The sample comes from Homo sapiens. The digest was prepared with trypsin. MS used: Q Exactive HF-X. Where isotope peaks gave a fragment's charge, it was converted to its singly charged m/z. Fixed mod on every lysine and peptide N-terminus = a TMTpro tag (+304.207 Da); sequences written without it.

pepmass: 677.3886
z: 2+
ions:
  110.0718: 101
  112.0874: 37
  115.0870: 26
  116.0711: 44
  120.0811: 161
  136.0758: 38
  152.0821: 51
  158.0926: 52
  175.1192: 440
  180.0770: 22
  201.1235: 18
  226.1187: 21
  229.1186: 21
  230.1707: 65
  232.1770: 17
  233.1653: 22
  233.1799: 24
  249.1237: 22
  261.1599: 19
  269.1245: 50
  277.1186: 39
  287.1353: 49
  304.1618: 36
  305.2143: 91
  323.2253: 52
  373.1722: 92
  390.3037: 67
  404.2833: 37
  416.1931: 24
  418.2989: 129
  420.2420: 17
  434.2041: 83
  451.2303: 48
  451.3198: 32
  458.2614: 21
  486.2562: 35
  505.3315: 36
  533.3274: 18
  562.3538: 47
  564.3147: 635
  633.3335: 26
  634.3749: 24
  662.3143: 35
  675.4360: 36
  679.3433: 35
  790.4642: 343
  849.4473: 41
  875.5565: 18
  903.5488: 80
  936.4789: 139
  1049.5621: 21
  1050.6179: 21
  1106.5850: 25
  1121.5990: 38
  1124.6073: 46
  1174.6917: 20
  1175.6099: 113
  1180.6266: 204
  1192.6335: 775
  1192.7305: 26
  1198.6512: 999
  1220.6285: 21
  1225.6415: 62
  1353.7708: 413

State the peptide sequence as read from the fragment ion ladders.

The uncharged mass of the precursor at m/z 677.3886 (2+) is 1352.763 Da.

Here is the y series, read from the C-terminus and starting from water plus a proton (19.018):
y1 175.1192: +156.1014 = R
y2 304.1618: +129.0426 = E
y3 451.2303: +147.0685 = F
y4 564.3147: +113.0844 = L/I
y5 679.3433: +115.0286 = D
y7 849.4473: +170.1040 = tentatively A + V, or G + L/I, order unknown
y8 936.4789: +87.0316 = S
Between the last y ion and the whole peptide (MH+): 417.29 = L/I with the terminal +304.21

b ions in order from the N-terminus, measured from a proton (1.007):
b1 418.2989: +417.2916 = L/I with the terminal +304.21
b2 505.3315: +87.0326 = S
b3 562.3538: +57.0223 = G
b4 675.4360: +113.0822 = L/I
b5 790.4642: +115.0282 = D
b6 903.5488: +113.0846 = L/I
b7 1050.6179: +147.0691 = F
From the last b ion up to MH+ less water: 285.14 = tentatively E + R, or V + W, order unknown

The matched sequence, ISGLDIFER, has a theoretical mass of 1352.762 Da. Telling L from I takes more than these masses.

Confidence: very strong, 99%
Fragment matches: immonium R-NH3 (112.09), immonium F (120.08), y1-NH3 (158.09), y1 (175.12), y2-NH3 (287.14), y2 (304.16), whole tag (305.21), internal-SGLD (373.17), a1 (390.30), b1 (418.30), y3-NH3 (434.20), y3 (451.23), b2 (505.33), b3 (562.35), y4 (564.31), y5-NH3 (662.31), b4 (675.44), y5 (679.34), b5 (790.46), y7 (849.45), a6 (875.56), b6 (903.55), y8 (936.48), b7 (1050.62), p (1353.77)